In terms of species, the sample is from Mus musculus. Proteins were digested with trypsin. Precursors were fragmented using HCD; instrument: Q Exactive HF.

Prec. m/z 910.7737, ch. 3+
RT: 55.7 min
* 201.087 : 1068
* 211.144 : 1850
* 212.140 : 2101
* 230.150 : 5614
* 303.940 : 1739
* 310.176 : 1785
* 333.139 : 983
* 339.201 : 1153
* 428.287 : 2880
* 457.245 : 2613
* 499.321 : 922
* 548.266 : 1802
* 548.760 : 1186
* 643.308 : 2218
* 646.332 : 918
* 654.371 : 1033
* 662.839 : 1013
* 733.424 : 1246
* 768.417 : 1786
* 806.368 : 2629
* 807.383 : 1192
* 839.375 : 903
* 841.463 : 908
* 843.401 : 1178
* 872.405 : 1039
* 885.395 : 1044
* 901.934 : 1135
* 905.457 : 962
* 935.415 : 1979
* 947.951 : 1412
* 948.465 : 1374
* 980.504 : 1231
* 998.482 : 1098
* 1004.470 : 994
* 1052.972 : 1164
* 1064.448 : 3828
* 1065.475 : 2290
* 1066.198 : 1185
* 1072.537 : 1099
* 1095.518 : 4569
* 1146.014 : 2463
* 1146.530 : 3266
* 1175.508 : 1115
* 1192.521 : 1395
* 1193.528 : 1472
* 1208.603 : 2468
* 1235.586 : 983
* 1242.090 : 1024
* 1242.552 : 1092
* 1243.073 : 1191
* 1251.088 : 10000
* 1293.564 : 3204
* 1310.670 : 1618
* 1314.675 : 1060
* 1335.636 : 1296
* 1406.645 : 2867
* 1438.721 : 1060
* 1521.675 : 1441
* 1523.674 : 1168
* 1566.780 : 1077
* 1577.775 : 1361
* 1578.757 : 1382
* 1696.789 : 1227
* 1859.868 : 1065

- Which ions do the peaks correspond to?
  y2 = 310.176, y3 = 457.245, y5 = 643.308, y6 = 806.368, y7 = 935.415, y8 = 1064.448, y9 = 1192.521, y10 = 1293.564, y11 = 1406.645, y12 = 1521.675, y17^2+ = 1052.972, y18^2+ = 1146.014, y20^2+ = 1251.088, b2 = 230.150, b11^2+ = 662.839, y20-H2O^2+ = 1242.090, b2-H2O = 212.140, int. PI = 211.144, int. PIWTR = 654.371, int. PIWTRN = 768.417, y9 isotope = 1193.528

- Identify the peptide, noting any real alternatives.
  {"TKPIWTRNPDDITQEEYGEFYK": 0.99}

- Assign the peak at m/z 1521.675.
  Peak m/z 1521.675 -> y12: the last 12 residues (DITQEEYGEFYK), charge 1+.

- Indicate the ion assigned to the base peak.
  Peak at m/z 1251.088, assigned y20^2+: the last 20 residues (PIWTRNPDDITQEEYGEFYK), charge 2+.